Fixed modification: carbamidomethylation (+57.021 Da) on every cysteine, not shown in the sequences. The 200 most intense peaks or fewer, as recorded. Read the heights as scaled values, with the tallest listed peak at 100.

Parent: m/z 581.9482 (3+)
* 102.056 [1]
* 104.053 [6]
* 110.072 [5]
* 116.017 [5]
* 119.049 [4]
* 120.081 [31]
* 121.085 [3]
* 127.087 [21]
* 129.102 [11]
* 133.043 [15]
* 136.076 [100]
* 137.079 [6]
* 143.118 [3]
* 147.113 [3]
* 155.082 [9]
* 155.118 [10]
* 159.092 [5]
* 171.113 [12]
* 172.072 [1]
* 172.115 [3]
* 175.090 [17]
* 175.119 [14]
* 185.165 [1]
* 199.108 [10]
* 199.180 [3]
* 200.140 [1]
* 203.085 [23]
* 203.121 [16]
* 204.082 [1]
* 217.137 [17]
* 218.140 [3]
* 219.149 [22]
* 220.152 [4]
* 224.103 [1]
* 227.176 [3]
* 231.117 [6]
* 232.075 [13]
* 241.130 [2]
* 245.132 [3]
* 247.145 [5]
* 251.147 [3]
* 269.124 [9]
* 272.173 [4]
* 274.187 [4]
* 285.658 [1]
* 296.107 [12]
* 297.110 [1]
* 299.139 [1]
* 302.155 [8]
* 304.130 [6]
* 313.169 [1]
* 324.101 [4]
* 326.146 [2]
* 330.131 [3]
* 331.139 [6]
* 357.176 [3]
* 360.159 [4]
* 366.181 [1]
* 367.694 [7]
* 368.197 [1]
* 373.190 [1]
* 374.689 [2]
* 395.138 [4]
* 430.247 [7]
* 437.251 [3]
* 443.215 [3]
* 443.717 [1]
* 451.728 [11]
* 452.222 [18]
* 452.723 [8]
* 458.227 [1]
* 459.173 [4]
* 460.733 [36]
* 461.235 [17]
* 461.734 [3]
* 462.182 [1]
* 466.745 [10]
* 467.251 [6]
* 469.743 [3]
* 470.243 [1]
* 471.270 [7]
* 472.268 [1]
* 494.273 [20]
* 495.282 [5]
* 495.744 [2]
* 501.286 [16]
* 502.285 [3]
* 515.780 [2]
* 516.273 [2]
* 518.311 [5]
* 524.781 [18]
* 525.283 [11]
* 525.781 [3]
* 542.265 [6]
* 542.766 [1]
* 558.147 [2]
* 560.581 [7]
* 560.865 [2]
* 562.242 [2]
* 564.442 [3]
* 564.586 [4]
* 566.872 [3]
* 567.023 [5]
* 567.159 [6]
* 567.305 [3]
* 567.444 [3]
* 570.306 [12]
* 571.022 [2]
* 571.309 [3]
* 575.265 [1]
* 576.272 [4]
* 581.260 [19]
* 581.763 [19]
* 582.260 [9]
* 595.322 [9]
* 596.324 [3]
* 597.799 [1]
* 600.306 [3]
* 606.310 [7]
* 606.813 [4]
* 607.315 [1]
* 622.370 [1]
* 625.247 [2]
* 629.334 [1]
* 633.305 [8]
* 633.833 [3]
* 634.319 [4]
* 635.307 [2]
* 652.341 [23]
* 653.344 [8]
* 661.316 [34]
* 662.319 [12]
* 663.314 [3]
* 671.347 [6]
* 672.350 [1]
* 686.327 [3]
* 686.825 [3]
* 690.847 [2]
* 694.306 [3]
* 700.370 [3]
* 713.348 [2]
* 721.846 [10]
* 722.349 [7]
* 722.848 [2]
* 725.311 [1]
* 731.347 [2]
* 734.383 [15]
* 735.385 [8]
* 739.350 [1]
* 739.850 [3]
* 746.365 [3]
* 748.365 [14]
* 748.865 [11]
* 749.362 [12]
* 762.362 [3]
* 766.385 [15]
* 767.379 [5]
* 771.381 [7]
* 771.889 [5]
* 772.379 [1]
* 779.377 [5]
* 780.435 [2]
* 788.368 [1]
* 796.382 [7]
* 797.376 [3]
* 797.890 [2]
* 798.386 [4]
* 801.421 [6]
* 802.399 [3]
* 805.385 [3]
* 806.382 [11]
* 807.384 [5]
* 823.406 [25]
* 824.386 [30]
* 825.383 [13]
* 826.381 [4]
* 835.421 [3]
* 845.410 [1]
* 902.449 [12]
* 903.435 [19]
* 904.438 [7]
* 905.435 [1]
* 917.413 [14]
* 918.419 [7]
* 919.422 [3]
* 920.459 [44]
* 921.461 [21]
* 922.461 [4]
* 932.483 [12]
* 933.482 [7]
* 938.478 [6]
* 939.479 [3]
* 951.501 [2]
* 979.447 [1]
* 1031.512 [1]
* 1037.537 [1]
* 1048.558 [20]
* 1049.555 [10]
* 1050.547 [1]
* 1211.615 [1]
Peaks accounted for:
m/z 104.05: imm M
m/z 127.09: internal PG-CO
m/z 133.04: imm C(cam)
m/z 136.08: imm Y
m/z 137.08: imm Y M+1
m/z 143.12: internal VA-CO
m/z 155.08: internal PG
m/z 171.11: internal VA
m/z 172.07: internal GN
m/z 172.12: internal VA M+1
m/z 175.09: internal AM-CO
m/z 175.12: y1
m/z 200.14: b2
m/z 203.09: internal AM
m/z 203.12: internal MV-CO
m/z 204.08: internal AC-CO
m/z 231.12: internal MV
m/z 232.08: internal AC
m/z 251.15: b5++
m/z 269.12: internal PGN
m/z 274.19: y2
m/z 296.11: internal CY-CO
m/z 297.11: internal CY-CO M+1
m/z 302.16: internal AMV
m/z 313.17: b3-H2O
m/z 324.10: internal CY
m/z 326.15: internal PGNG
m/z 373.19: internal AMVA
m/z 374.69: y7-H2O++
m/z 395.14: internal ACY
m/z 430.25: b4
m/z 437.25: y3
m/z 451.73: y9-H2O++
m/z 460.73: y9++
m/z 461.24: y9++ M+1
m/z 461.73: y9++ M+2
m/z 462.18: internal MVAC
m/z 494.27: y4
m/z 501.29: b5
m/z 502.29: b5 M+1
m/z 542.27: y10++
m/z 542.77: y10++ M+1
m/z 575.27: b11++
m/z 576.27: p-NH3+++
m/z 595.32: y5
m/z 596.32: y5 M+1
m/z 652.34: y6
m/z 653.34: y6 M+1
m/z 661.32: b6
m/z 662.32: b6 M+1
m/z 766.39: y7
m/z 796.38: a7
m/z 823.41: y8
m/z 824.39: b7
m/z 825.38: b7 M+1
m/z 826.38: b7 M+2
m/z 902.45: y9-H2O
m/z 920.46: y9
m/z 921.46: y9 M+1
m/z 922.46: y9 M+2
Potential peptides:
#1 KAMVACYPGNGTGYVR, high, 99%
Modified residues: only the fixed ones
Explained intensity: 48%
Cleavages seen: 13 of 15
Order not shown by the fragments: K1-A2, M3-V4

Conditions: The analysed material came from Homo sapiens. Experimental condition: strain: HEK293T; medium: DMEM with 10% fetal calf serum and 2 mM glutamine; method: Q Exactive, HCD, label-free. Frag. method: HCD.